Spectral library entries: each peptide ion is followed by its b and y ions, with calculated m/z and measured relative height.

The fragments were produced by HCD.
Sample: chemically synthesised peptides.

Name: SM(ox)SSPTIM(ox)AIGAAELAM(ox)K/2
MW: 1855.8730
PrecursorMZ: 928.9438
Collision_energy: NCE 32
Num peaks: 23
147.113 71 y1
235.075 925 b2
294.148 325 y2
322.107 213 b3
365.185 373 y3
409.139 161 b4
478.269 269 y4
607.312 183 y5
678.349 257 y6
720.323 89 b7
724.878 602 y14^2
749.386 138 y7
768.394 43 y15^2
806.408 999 y8
867.359 58 b8
919.492 436 y9
938.396 64 b9
990.529 499 y10
1137.564 469 y11
1250.648 141 y12
1351.696 94 y13
1448.749 370 y14
1622.813 62 y16

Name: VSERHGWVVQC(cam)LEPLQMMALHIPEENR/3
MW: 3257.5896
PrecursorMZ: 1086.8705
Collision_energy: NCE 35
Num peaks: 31
175.119 303 y1
289.162 175 y2
418.204 123 y3
426.709 199 b7^2
472.251 91 b4
476.243 168 b8^2
525.778 92 b9^2
589.807 123 b10^2
605.306 52 y10^2
644.300 999 y5
666.332 89 b6
669.822 91 b11^2
726.364 66 b12^2
757.384 273 y6
790.886 102 b13^2
791.397 203 y13^2
852.411 139 b7
894.443 332 y7
951.480 210 b8
959.983 65 b16^2
1007.527 209 y8
1025.504 68 b17^2
1050.548 206 b9
1078.564 197 y9
1178.607 120 b10
1209.604 85 y10
1340.645 164 y11
1468.703 64 y12
1580.764 139 b13
1581.788 214 y13
1678.840 152 y14

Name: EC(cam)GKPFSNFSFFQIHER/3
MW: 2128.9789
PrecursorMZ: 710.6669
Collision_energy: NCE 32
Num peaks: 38
175.119 352 y1
221.114 105 y3^2
277.656 63 y4^2
290.081 174 b2
304.162 249 y2
341.685 25 y5^2
347.102 41 b3
415.219 209 y6^2
441.220 682 y3
475.197 32 b4
488.754 121 y7^2
532.270 74 y8^2
534.234 32 b9^2
554.305 627 y4
572.250 14 b5
577.750 40 b10^2
605.804 57 y9^2
662.825 29 y10^2
682.363 705 y5
706.341 56 y11^2
719.318 31 b6
779.875 36 y12^2
806.350 32 b7
828.402 282 y13^2
829.432 999 y6
892.449 21 y14^2
920.393 101 b8
920.960 51 y15^2
976.500 597 y7
1000.975 17 y16^2
1063.532 545 y8
1067.462 42 b9
1154.494 41 b10
1210.600 131 y9
1301.562 40 b11
1324.643 60 y10
1411.675 85 y11
1558.744 23 y12

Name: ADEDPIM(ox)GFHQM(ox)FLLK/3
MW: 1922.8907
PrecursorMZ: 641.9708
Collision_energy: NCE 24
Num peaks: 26
147.113 28 y1
187.071 380 b2
260.197 28 y2
316.114 118 b3
373.281 9 y3
431.141 171 b4
466.755 11 y7^2
520.349 8 y4
528.194 8 b5
540.289 5 y8^2
568.800 70 y9^2
641.278 8 b6
642.317 238 y10^2
667.385 14 y5
698.859 57 y11^2
747.386 999 y12^2
788.313 5 b7
795.443 16 y6
804.899 367 y13^2
832.858 2 b14^2
869.421 288 y14^2
926.934 94 y15^2
932.502 22 y7
1079.571 5 y8
1136.592 20 y9
1283.628 10 y10

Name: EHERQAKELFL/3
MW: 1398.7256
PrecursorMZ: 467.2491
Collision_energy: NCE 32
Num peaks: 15
132.102 999 y1
267.109 293 b2
279.170 408 y2
396.151 66 b3
440.225 223 b7^2
502.798 61 y8^2
504.746 695 b8^2
561.289 456 b9^2
567.319 224 y9^2
634.823 218 b10^2
635.849 88 y10^2
680.311 49 b5
751.348 273 b6
879.443 93 b7
1008.486 58 b8

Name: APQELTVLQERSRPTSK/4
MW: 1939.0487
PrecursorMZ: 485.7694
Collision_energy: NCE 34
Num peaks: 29
147.113 84 y1
169.097 120 b2
234.145 18 y2
277.831 16 y7^3
297.156 21 b3
401.226 52 y10^3
416.243 35 y7^2
426.198 62 b4
432.245 50 y4
434.249 60 y11^3
467.932 98 y12^3
480.765 61 y8^2
505.626 62 y13^3
539.282 23 b5
544.794 200 y9^2
548.641 25 y14^3
569.644 10 b15^3
588.346 8 y5
591.327 22 y15^3
601.336 946 y10^2
623.678 62 y16^3
633.346 16 b11^2
640.330 13 b6
650.870 622 y11^2
675.378 19 y6
701.394 999 y12^2
757.936 331 y13^2
822.457 202 y14^2
886.487 65 y15^2

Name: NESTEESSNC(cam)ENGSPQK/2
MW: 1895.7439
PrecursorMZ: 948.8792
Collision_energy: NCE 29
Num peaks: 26
147.113 126 y1
244.093 640 b2
275.171 53 y2
331.125 170 b3
372.224 999 y3
432.173 56 b4
459.256 165 y4
516.278 266 y5
561.215 121 b5
630.321 179 y6
690.258 164 b6
777.290 70 b7
783.820 64 y14^2
827.336 99 y15^2
864.322 42 b8
919.394 205 y8
1033.437 261 y9
1120.469 396 y10
1138.395 49 b10
1207.501 769 y11
1336.543 536 y12
1381.481 28 b12
1465.586 291 y13
1525.534 55 b14
1566.634 176 y14
1653.666 160 y15

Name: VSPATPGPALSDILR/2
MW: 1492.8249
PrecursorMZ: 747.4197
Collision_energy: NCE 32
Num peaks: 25
175.119 24 y1
187.108 27 b2
284.160 13 b3
288.203 8 y2
355.198 41 b4
401.287 66 y3
442.764 98 y8^2
456.245 51 b5
471.274 25 y9^2
516.314 13 y4
519.801 300 y10^2
570.325 140 y11^2
603.346 58 y5
610.320 3 b7
654.370 105 y13^2
697.886 12 y14^2
716.430 42 y6
787.467 19 y7
884.520 99 y8
941.541 115 y9
1038.594 999 y10
1139.642 83 y11
1210.679 34 y12
1307.732 26 y13
1394.764 2 y14